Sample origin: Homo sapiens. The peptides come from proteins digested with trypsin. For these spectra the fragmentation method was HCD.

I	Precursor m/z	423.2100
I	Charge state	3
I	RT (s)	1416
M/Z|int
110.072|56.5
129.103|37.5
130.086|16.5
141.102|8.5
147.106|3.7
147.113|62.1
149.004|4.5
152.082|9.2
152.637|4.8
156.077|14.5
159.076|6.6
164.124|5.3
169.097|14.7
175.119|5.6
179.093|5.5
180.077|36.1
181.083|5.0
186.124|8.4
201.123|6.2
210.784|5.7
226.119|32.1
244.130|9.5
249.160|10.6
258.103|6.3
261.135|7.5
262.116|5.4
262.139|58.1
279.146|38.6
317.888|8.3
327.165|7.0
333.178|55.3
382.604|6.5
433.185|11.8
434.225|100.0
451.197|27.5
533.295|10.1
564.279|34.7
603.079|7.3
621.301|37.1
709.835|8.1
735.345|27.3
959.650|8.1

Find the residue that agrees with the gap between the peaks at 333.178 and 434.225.
Delta = 101.047; match: threonine (T) (residue mass 101.048).

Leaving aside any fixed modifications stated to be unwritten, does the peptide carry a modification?
Affirmative: acetylation on the N-terminus.

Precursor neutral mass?
1266.608 Da, calculated as (m/z − 1.00728) × 3.

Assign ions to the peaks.
147.11 y1 +K; 262.14 y2 +D; 333.18 y3 +A; 434.23 y4 +T; 533.30 y5 +V; 180.08 b1 +(ac)-H; 279.15 b2 +V; 451.20 b4 +GD; 564.28 b5 +L; 621.30 b6 +G; 735.35 b7 +N; 129.10 y1-H2O; 130.09 y1-NH3; 244.13 y2-H2O; 261.14 b2-H2O; 433.19 b4-H2O; 152.08 a1; 201.12 int. VT; 110.07 H immonium

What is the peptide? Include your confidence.
(ac)-HVGDLGNVTADK
P(correct): 0.90
Alternatives: none

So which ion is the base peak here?
m/z 434.225 is y4: the last 4 residues (TADK), charge 1+.

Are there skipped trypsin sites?
Zero missed sites.

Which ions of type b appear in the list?
b1, b2, b4, b5, b6 and b7.

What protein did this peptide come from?
Superoxide dismutase [Cu-Zn] (SOD1, P00441), residues 81 to 92.